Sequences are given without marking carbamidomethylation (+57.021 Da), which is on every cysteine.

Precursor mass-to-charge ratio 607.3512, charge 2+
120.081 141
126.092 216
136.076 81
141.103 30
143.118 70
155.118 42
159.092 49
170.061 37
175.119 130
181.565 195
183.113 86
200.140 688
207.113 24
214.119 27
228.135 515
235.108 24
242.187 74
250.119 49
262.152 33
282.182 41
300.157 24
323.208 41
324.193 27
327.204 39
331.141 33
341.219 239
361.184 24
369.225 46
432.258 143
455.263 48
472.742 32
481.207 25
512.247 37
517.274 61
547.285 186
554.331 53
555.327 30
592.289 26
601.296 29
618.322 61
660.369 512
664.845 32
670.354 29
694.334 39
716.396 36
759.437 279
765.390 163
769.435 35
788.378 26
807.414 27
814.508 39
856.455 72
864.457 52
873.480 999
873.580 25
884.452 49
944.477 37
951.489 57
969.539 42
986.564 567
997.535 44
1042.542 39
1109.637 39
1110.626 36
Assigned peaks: 175.12 y1 +R | 262.15 y2 +S | 432.26 y3 +K(ac) | 547.29 y4 +D | 660.37 y5 +I | 759.44 y6 +V | 873.48 y7 +N | 986.56 y8 +I | 228.14 b2 +NL | 341.22 b3 +I | 455.26 b4 +N | 554.33 b5 +V | 856.46 y7-NH3 | 969.54 y8-NH3 | 323.21 b3-H2O | 324.19 b3-NH3 | 200.14 a2 | 214.12 int(NV) | 327.20 int(INV) | 126.09 K(ac)-NH3 immonium | 143.12 K(ac) immonium
Interpretation: NLINVIDK(ac)SR (confident)
PTMs: acetylation on K8
Molecular formula: C52H92N16O17
Precursor mass error: +4.3 ppm
Share of listed intensity explained: 70%
Bond coverage: 8 of 9
Observed mass: 1212.688 Da

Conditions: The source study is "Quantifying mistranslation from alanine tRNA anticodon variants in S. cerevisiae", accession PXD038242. The origin of the sample is Saccharomyces cerevisiae. Conditions of this sample: material: cells; medium: medium lacking leucine and uracil. Cleavage enzyme: trypsin. The peptide ions were fragmented by HCD; the mass spectrometer was Orbitrap Eclipse.